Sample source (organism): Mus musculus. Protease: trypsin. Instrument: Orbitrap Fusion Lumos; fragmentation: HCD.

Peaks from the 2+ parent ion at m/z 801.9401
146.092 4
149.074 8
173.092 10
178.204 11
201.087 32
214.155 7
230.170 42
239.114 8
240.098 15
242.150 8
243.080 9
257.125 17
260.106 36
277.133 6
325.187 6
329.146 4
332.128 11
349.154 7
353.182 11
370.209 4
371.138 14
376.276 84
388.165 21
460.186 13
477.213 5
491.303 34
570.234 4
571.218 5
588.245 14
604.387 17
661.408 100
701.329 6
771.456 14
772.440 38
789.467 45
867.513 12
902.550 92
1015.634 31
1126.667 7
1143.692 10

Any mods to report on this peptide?
Yes, the peptide has a TMT 6/10/11-plex tag on K12.

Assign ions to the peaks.
661.408 (y4) | 902.550 (y6) | 376.276 (y1) | 789.467 (y5) | 230.170 (tag ion) | 772.440 (y5-NH3) | 260.106 (internal-MQ) | 491.303 (y2) | 201.087 (b2) | 1015.634 (y7) | 388.165 (internal-MQQ) | 604.387 (y3) | 257.125 (internal-QQ) | 588.245 (b5) | 771.456 (y5-H2O) | 460.186 (b4) | 332.128 (b3) | 1143.692 (y8) | 173.092 (a2) | 242.150 (internal-QI) | 1126.667 (y8-NH3) | 214.155 (internal-QI-CO) | 701.329 (b6) | 571.218 (b5-NH3) | 370.209 (internal-QQI) | 570.234 (b5-H2O)

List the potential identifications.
{"AEMQQILQGLDK(tmt)": "high"}